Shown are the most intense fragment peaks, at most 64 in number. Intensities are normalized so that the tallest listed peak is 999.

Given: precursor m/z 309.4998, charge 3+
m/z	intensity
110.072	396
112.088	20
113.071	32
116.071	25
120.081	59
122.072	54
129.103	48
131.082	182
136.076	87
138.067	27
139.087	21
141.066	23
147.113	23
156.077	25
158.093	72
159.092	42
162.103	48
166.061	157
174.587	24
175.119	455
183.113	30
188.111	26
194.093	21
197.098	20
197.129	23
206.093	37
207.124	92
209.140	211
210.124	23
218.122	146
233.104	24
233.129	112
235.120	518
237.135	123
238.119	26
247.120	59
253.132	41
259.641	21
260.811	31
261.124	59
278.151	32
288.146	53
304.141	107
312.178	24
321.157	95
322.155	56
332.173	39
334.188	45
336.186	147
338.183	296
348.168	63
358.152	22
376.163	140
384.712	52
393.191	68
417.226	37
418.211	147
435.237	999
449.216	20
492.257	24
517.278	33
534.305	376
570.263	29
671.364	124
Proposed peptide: [Carbamidomethyl]-TPHVPYR
Reliability: probable, 90%
Lower-ranked matches: n/a
Modifications: carbamidomethylation on the N-terminus; Calculated mass: 925.4770 Da; Precursor error: +0.6 ppm; Protein: Kinesin-like protein KIF11 (KIF11, P52732); Location: 306-312; Species: Homo sapiens
Assigned peaks:
ion	m/z
y1	175.119
y2	338.183
y3	435.237
y3^2+	218.122
y4	534.305
y5	671.364
y5^2+	336.186
y6^2+	384.712
b3	393.191
b3^2+	197.098
b4	492.257
y1-NH3	158.093
y2-NH3	321.157
y3-H2O	417.226
y3-NH3	418.211
y4-NH3	517.278
b2-H2O	238.119
a1	131.082
VP internal	197.129
PH-CO internal	207.124
HV-CO internal	209.140
PY-CO internal	233.129
PH internal	235.120
HV internal	237.135
PY internal	261.124
PHV internal	334.188
imm H	110.072
imm R-NH3	112.088
imm Y	136.076

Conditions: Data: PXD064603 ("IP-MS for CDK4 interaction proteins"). The biological source of the sample is Homo sapiens. Sample conditions: strain: HEK-293T; material: cells; genotype: Flag-CDK4 overexpression; treatment: anti-Flag immunoprecipitation; time: 48 h after transfection; extract: Flag M2-agarose pull-down, SDS-PAGE. The protein sample was treated with trypsin for digestion. Instrument: Orbitrap Fusion Lumos (fragmentation by HCD).